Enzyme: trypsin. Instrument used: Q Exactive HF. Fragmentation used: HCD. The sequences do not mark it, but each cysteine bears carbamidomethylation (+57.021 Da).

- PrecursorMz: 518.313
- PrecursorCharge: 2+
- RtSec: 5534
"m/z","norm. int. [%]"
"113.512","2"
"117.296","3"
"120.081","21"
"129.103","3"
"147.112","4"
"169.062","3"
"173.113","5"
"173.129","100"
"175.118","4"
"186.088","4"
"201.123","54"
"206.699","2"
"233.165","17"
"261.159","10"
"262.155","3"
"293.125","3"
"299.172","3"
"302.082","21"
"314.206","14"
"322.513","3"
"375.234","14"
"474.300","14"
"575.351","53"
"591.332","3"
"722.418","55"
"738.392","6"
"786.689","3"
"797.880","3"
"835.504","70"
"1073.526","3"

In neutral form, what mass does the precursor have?
1034.611 Da [(m/z − 1.00728) × 2].

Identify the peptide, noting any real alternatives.
SILFTVISR
Conf.: 99%

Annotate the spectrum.
120.081 (imm F) | 173.129 (a2) | 175.118 (y1) | 201.123 (b2) | 233.165 (int LF-CO) | 261.159 (int LF) | 262.155 (y2) | 314.206 (b3) | 375.234 (y3) | 474.300 (y4) | 575.351 (y5) | 722.418 (y6) | 835.504 (y7)